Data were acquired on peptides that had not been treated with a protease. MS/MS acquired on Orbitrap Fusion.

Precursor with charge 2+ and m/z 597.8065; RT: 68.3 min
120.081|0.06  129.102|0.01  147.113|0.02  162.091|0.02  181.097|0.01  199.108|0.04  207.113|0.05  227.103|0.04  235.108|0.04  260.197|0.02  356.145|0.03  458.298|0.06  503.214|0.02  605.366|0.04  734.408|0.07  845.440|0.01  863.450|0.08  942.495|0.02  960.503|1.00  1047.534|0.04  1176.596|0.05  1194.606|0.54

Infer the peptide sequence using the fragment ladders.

Precursor m/z 597.8065, charge 2+, neutral mass 1193.598 Da.

From a start of water plus a proton (19.018), the y ions read from the C-terminal end:
y1 147.113: +128.095 = K
y2 260.197: +113.084 = L/I
y4 458.298: +198.101 = maybe P + T; order not shown
y5 605.366: +147.068 = F
y6 734.408: +129.042 = E
y7 863.450: +129.042 = E
y8 960.503: +97.053 = P
y9 1047.534: +87.031 = S
Step from the final y ion to the whole peptide (MH+): 147.07 = F

Sequence with mass gaps: FSPEEF[198.101 Da]LK. Mass does not tell L from I, so L stands for either.

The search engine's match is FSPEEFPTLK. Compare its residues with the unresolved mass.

Gap 198.101 -> PT (198.100)
Peptide mass: 1193.597 Da (calculated).

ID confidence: 0.99
Fragment assignments:
y1	147.113
y2	260.197
y4	458.298
y5	605.366
y6	734.408
y7	863.450
y8	960.503
y9	1047.534
b2	235.108
y1-H2O	129.102
y7-H2O	845.440
y8-H2O	942.495
a2	207.113
parent	1194.606
int. PT-H2O	181.097
int. PT	199.108
int. PE	227.103
int. PEE	356.145
int. PEEF	503.214
Imm-F	120.081